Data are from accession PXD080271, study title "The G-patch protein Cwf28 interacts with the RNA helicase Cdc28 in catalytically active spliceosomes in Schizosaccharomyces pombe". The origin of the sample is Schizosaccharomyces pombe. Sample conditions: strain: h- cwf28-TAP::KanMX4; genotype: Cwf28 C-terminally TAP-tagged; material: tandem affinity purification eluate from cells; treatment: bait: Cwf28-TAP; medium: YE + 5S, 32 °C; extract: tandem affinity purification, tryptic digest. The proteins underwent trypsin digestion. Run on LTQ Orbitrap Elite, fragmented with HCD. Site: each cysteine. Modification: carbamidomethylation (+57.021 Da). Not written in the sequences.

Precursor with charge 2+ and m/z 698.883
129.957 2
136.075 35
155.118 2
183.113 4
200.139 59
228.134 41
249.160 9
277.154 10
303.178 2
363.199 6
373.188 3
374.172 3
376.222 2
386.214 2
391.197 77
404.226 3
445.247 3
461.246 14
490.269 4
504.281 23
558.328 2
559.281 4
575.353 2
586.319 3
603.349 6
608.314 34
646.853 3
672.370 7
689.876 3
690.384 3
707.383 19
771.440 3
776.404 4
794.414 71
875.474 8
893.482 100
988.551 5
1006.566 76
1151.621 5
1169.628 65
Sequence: NLYIVSVFGTGAR 99%
PTMs: none; Monoisotopic mass: 1395.7510 Da; Matched intensity: 96%; Backbone bonds with an ion: 9 of 12; Protein's organism: Schizosaccharomyces pombe; Measured neutral mass: 1395.751 Da
Peak identities: y9 = 893.482, b3 = 391.197, y10 = 1006.566, y8 = 794.414, y11 = 1169.628, a2 = 200.139, b2 = 228.134, imm Y = 136.075, y6 = 608.314, b4 = 504.281, y7 = 707.383, y5 = 461.246, internal LY = 277.154, internal LY-28 = 249.160, y9-18 = 875.474, b6-18 = 672.370, b5 = 603.349, a3 = 363.199, y10-18 = 988.551, y8-18 = 776.404, b3-17 = 374.172, y4 = 404.226, b7-18 = 771.440, b3-18 = 373.188, b5-17 = 586.319, b6 = 690.384, precursor-18^2 = 689.876, y3 = 303.178, a5 = 575.353, internal YIV = 376.222, y4-18 = 386.214